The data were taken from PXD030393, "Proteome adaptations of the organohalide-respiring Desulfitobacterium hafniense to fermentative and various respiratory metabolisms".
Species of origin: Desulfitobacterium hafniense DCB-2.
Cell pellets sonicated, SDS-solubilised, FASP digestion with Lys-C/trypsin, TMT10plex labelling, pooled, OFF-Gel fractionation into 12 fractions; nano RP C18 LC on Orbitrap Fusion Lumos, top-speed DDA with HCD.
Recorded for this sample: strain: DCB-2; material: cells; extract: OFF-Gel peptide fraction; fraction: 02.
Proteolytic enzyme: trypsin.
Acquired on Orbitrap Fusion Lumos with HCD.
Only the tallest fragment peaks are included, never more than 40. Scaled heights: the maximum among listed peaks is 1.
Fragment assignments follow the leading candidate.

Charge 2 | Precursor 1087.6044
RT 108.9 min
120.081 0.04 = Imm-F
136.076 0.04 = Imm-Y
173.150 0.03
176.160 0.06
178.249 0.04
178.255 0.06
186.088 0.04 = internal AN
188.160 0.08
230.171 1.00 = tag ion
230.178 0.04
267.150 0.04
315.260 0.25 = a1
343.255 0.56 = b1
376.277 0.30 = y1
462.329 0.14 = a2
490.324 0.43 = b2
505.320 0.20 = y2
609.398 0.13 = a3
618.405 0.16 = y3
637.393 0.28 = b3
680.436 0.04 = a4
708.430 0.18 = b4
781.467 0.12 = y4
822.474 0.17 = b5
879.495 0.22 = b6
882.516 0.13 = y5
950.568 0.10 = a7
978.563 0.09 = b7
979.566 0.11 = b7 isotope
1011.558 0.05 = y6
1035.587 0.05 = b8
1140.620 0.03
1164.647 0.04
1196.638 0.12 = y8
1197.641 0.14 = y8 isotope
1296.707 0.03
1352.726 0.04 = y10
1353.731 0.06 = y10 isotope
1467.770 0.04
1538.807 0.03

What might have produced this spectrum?
[TMT6plex]-LFFANGVGQETYLEK[TMT6plex]
Certainty: 0.99
Next best: none

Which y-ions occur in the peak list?
y1, y2, y3, y4, y5, y6, y8 and y10.

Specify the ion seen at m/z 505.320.
That peak, m/z 505.320, is y2: the last 2 residues (EK), charge 1+.